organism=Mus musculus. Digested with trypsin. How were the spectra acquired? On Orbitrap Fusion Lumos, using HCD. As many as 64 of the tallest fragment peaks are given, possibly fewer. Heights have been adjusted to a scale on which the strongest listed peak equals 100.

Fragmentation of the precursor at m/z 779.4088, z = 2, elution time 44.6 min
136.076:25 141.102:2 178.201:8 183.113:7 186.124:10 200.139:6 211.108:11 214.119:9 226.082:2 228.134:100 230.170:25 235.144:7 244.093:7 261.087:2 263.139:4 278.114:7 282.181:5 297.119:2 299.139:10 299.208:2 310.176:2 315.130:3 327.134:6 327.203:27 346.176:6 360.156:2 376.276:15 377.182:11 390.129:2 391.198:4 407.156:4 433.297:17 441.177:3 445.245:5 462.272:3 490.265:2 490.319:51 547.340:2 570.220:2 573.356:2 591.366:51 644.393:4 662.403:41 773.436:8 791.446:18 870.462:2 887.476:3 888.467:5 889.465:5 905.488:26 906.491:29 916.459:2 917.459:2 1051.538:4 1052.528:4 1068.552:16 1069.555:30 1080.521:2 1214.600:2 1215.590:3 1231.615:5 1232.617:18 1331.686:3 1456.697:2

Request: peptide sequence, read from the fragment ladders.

With a charge of 2+, the precursor at m/z 779.4088 amounts to 1556.803 Da as a neutral molecule.

y series (read from the C-terminus; start 19.018, water plus a proton):
y1 376.276: +357.258 = K(+229.16)
y2 433.297: +57.021 = G
y3 490.319: +57.022 = G
y4 591.366: +101.047 = T
y5 662.403: +71.037 = A
y6 791.446: +129.043 = E
y7 905.488: +114.042 = N
y8 1068.552: +163.064 = Y
y9 1231.615: +163.063 = Y
Mass difference, last y ion to MH+: 326.20 = a stretch of undetermined residues

Reading from the N-terminal end, the b series starts at a proton (1.007):
b2 228.134: +227.127 = tentatively A + R, or L/I + N, or Q + V, order unknown
b3 327.203: +99.069 = V
b4 490.265: +163.062 = Y

From these steps alone: [227.127 Da]VYYNEATGGK[TMT6plex].

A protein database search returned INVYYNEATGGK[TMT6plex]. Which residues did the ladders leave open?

Gap 227.127 -> IN (227.127)
Its calculated mass is 1556.804 Da, and the precursor gives 1556.803.

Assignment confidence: confident
Peak annotations: 376.276 (y(1)) | 433.297 (y(2)) | 490.319 (y(3)) | 591.366 (y(4)) | 662.403 (y(5)) | 791.446 (y(6)) | 905.488 (y(7)) | 1068.552 (y(8)) | 1231.615 (y(9)) | 228.134 (b(2)) | 327.203 (b(3)) | 490.265 (b(4)) | 573.356 (y(4)-H2O) | 644.393 (y(5)-H2O) | 773.436 (y(6)-H2O) | 887.476 (y(7)-H2O) | 888.467 (y(7)-NH3) | 211.108 (b(2)-NH3) | 310.176 (b(3)-NH3) | 200.139 (a(2)) | 299.208 (a(3)) | 462.272 (a(4)) | 186.124 (int. NV-CO) | 214.119 (int. NV) | 226.082 (int. NE-H2O) | 235.144 (int. VY-CO) | 244.093 (int. NE) | 263.139 (int. VY) | 278.114 (int. YN) | 297.119 (int. NEA-H2O) | 299.139 (int. YY-CO) | 315.130 (int. NEA) | 327.134 (int. YY) | 377.182 (int. NVY) | 407.156 (int. YNE) | 441.177 (int. YYN) | 570.220 (int. YYNE) | 136.076 (Imm-Y) | 230.170 (whole tag) | 889.465 (y(7)-NH3 iso1) | 906.491 (y(7) iso1)